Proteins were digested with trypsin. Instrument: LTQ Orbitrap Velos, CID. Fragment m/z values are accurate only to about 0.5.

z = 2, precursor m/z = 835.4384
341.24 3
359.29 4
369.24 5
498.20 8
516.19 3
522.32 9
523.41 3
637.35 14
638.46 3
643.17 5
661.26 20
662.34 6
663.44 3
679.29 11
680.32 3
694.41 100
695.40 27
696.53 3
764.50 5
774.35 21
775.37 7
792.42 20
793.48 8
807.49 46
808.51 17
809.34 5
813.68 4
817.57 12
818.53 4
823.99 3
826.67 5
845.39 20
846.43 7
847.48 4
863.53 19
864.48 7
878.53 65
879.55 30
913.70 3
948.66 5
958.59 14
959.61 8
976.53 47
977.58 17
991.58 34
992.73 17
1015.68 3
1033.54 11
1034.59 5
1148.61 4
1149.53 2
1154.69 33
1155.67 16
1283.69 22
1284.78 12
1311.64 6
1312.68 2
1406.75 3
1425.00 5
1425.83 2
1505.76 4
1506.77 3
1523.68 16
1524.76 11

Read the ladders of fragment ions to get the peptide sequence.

From precursor m/z 835.4384 and charge 2+, the neutral mass comes to 1668.862 Da.

y series | from C-terminus | start H2O + H+ (19.018):
y 359.29: +340.27 = an unread stretch
y 522.32: +163.03 = Y
y 637.35: +115.03 = D
y 694.41: +57.06 = G
y 807.49: +113.08 = L/I
y 878.53: +71.04 = A
y 991.58: +113.05 = L/I
y 1154.69: +163.11 = Y
y 1283.69: +129.00 = E
Step from the final y ion to the whole peptide (MH+): 386.18 = an unread stretch

We read the b series from the N-terminus, starting from a proton (1.007):
b 516.19: +515.18 = an unread stretch
b 679.29: +163.10 = Y
b 792.42: +113.13 = L/I
b 863.53: +71.11 = A
b 976.53: +113.00 = L/I
b 1033.54: +57.01 = G
b 1148.61: +115.07 = D
b 1311.64: +163.03 = Y
b 1523.68: +212.04 = a gap, perhaps D + P, or L/I + V
The last b ion falls 128.18 short of MH+ minus water, which corresponds to K/Q

Sequence with mass gaps: <386.18>EYLALGDY<212.04>(K/Q). Any L could be I.

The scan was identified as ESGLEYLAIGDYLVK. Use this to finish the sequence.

ESGL accounts for the 386.18 gap (calc. 386.180).
LV accounts for the 212.04 gap (calc. 212.152).
Total: 1668.861 Da calculated, 1668.862 Da from the precursor.

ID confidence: 99%
Annotated peaks:
| m/z | ion |
|---|---|
| 341.24 | y(3)-H2O |
| 359.29 | y(3) |
| 369.24 | b(4)-H2O |
| 498.20 | b(5)-H2O |
| 516.19 | b(5) |
| 522.32 | y(4) |
| 523.41 | y(4) M+1 |
| 637.35 | y(5) |
| 638.46 | y(5) M+1 |
| 661.26 | b(6)-H2O |
| 679.29 | b(6) |
| 680.32 | b(6) M+1 |
| 694.41 | y(6) |
| 695.40 | y(6) M+1 |
| 764.50 | a(7) |
| 774.35 | b(7)-H2O |
| 775.37 | b(7)-H2O M+1 |
| 792.42 | b(7) |
| 793.48 | b(7) M+1 |
| 807.49 | y(7) |
| 808.51 | y(7) M+1 |
| 826.67 | prec-H2O++ |
| 845.39 | b(8)-H2O |
| 863.53 | b(8) |
| 864.48 | b(8) M+1 |
| 878.53 | y(8) |
| 879.55 | y(8) M+1 |
| 958.59 | b(9)-H2O |
| 959.61 | b(9)-H2O M+1 |
| 976.53 | b(9) |
| 977.58 | b(9) M+1 |
| 991.58 | y(9) |
| 992.73 | y(9) M+1 |
| 1015.68 | b(10)-H2O |
| 1033.54 | b(10) |
| 1034.59 | b(10) M+1 |
| 1148.61 | b(11) |
| 1149.53 | b(11) M+1 |
| 1154.69 | y(10) |
| 1155.67 | y(10) M+1 |
| 1283.69 | y(11) |
| 1284.78 | y(11) M+1 |
| 1311.64 | b(12) |
| 1312.68 | b(12) M+1 |
| 1406.75 | b(13)-H2O |
| 1505.76 | b(14)-H2O |
| 1523.68 | b(14) |
| 1524.76 | b(14) M+1 |